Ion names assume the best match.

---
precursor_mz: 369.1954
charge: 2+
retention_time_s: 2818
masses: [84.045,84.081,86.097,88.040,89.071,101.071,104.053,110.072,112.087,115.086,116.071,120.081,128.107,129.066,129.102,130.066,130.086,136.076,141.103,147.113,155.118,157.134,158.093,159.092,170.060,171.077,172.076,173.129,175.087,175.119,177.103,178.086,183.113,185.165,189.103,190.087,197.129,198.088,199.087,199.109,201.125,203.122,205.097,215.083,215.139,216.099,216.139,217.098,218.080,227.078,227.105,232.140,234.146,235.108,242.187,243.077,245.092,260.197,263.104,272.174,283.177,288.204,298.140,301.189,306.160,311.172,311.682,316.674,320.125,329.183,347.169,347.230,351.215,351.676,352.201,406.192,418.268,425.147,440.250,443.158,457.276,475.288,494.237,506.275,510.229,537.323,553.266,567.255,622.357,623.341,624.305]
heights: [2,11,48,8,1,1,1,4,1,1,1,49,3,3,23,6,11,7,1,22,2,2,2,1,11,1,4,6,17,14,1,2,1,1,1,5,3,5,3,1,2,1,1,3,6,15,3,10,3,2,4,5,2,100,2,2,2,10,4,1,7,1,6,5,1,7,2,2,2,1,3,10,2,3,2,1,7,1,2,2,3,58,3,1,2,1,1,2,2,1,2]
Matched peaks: 147.113 y1+ +K | 260.197 y2+ +I | 347.230 y3+ +S | 418.268 y4+ +A | 475.288 y5+ +G | 622.357 y6+ +F | 311.682 y6++ | 263.104 b2+ +DF | 320.125 b3+ +G | 129.102 y1-H2O+ | 130.086 y1-NH3+ | 242.187 y2-H2O+ | 201.125 y4-NH3++ | 457.276 y5-H2O+ | 245.092 b2-H2O+ | 88.040 a1+ | 235.108 a2+ | 101.071 int GA-CO | 129.066 int GA | 177.103 int FG-CO | 198.088 int GAS-H2O | 205.097 int FG | 216.099 int GAS | 329.183 int GASI | 84.081 imm(K-NH3) | 86.097 imm(L/I) | 120.081 imm(F)
Proposed peptide: DFGASIK 99%
Mods: none; Share of listed intensity explained: 66%; Residues the ladder does not order: none

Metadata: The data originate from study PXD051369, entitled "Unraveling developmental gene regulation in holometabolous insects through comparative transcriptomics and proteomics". Species sampled: Bombyx mori. The sample: material: whole animal; time: pupa, day 3 post-pupation; stage: pupa. Peptides were generated by digestion with trypsin. These are HCD spectra acquired on Orbitrap Exploris 480.